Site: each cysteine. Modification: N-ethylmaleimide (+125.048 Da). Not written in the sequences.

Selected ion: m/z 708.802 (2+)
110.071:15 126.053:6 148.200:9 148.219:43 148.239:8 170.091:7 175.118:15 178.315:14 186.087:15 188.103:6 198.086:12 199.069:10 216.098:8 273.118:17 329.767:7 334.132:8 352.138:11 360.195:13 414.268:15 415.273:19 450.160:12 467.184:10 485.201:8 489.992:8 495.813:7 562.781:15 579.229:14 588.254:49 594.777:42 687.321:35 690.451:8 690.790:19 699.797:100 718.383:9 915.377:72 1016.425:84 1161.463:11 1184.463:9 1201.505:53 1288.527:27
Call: QSGQTCVCANR
Chance of being right: 0.99
PTMs: only the fixed ones
Monoisotopic mass: 1415.5922 Da
Explained intensity: 62%
Precursor neutral mass: 1415.589 Da
Interpreted peaks: 175.12 (y1); 186.09 (internal GQ); 188.10 (a2); 198.09 (b2-H2O); 199.07 (b2-NH3); 216.10 (b2); 273.12 (b3); 360.20 (y3); 485.20 (b5-NH3); 588.25 (y4); 687.32 (y5); 699.80 (p-H2O++); 915.38 (y6); 1016.43 (y7); 1201.51 (y9); 1288.53 (y10)

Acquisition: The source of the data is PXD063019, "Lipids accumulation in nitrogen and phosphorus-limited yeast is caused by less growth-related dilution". Species listed for the study: Yarrowia lipolytica and Rhodotorula toruloides. The sample: strain: IFO0880; material: cells; method: label-free data-dependent acquisition, Orbitrap Fusion Lumos. For digestion, trypsin was used. Fragmented by HCD.